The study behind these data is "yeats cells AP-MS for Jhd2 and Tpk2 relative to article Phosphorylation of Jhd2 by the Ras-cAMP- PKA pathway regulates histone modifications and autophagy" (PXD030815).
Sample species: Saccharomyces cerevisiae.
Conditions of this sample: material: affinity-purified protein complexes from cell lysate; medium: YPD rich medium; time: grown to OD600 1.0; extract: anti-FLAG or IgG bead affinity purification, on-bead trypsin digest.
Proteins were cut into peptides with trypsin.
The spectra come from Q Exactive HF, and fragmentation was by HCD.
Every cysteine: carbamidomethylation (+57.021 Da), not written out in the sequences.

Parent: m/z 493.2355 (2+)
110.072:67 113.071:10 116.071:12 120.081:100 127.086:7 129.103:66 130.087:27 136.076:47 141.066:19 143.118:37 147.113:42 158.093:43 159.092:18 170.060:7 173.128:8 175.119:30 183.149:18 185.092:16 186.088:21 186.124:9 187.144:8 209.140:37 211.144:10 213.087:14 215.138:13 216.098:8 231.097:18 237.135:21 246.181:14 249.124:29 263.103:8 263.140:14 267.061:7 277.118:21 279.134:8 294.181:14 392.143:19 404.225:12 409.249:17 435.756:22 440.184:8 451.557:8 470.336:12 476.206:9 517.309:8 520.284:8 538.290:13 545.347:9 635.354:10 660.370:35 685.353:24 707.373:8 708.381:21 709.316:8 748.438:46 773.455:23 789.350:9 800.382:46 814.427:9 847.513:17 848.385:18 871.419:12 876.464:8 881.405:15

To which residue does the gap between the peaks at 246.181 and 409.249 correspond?
Gap of 163.068 observed, consistent with residue mass 163.063 for tyrosine (Y).

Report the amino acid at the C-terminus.
K = lysine.

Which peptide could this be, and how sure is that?
  NADFEYVK | 0.99

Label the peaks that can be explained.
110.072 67 ?
113.071 10 ?
116.071 12 ?
120.081 100 immonium F
127.086 7 ?
129.103 66 y1-H2O
130.087 27 y1-NH3
136.076 47 immonium Y
141.066 19 ?
143.118 37 ?
147.113 42 y1
158.093 43 a2
159.092 18 ?
170.060 7 ?
173.128 8 ?
175.119 30 ?
183.149 18 ?
185.092 16 ?
186.088 21 b2
186.124 9 ?
187.144 8 ?
209.140 37 ?
211.144 10 ?
213.087 14 ?
215.138 13 ?
216.098 8 ?
231.097 18 ?
237.135 21 ?
246.181 14 y2
249.124 29 ?
263.103 8 ?
263.140 14 ?
267.061 7 ?
277.118 21 ?
279.134 8 ?
294.181 14 ?
392.143 19 DFE internal
404.225 12 ?
409.249 17 y3
435.756 22 ?
440.184 8 FEY internal
451.557 8 ?
470.336 12 ?
476.206 9 ?
517.309 8 ?
520.284 8 y4-H2O
538.290 13 y4
545.347 9 ?
635.354 10 ?
660.370 35 ?
685.353 24 y5
707.373 8 ?
708.381 21 ?
709.316 8 ?
748.438 46 ?
773.455 23 ?
789.350 9 ?
800.382 46 y6
814.427 9 ?
847.513 17 ?
848.385 18 ?
871.419 12 y7
876.464 8 ?
881.405 15 ?

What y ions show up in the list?
y1, y2, y3, y4, y5, y6 and y7.

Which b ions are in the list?
b2.